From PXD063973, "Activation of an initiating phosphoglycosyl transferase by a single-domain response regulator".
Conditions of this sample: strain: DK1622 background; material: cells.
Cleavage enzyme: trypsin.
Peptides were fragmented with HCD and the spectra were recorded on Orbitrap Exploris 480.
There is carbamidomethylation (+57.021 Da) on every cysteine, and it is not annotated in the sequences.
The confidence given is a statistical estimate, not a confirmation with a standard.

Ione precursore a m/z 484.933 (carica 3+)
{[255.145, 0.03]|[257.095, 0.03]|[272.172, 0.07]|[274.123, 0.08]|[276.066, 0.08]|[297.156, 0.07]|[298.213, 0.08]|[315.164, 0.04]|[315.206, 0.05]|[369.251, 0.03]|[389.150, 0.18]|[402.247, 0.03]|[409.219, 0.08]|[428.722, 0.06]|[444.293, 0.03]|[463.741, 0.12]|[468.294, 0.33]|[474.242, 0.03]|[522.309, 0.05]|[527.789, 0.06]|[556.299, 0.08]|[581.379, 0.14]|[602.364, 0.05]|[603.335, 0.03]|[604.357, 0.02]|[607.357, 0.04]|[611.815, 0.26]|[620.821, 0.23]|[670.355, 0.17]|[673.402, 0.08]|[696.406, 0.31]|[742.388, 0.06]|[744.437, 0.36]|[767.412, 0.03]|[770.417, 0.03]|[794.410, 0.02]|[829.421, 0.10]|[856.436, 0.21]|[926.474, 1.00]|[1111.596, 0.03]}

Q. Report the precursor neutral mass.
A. It is 1451.777 Da, since (m/z − 1.00728) × 3 gives that value.

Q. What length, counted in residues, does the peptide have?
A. Number of residues: 13.

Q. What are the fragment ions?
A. y8 (926.474), y11-H2O++ (611.815), y11++ (620.821), y12++ (670.355), y8++ (463.741), y7 (829.421), y3 (409.219), y10++ (556.299), internal EGK-H2O (297.156), y6 (742.388), y9++ (527.789), y4 (522.309), internal EGK (315.164), y10 (1111.596)

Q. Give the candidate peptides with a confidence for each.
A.
1. IVEGKPSGYLSFR, probability 99%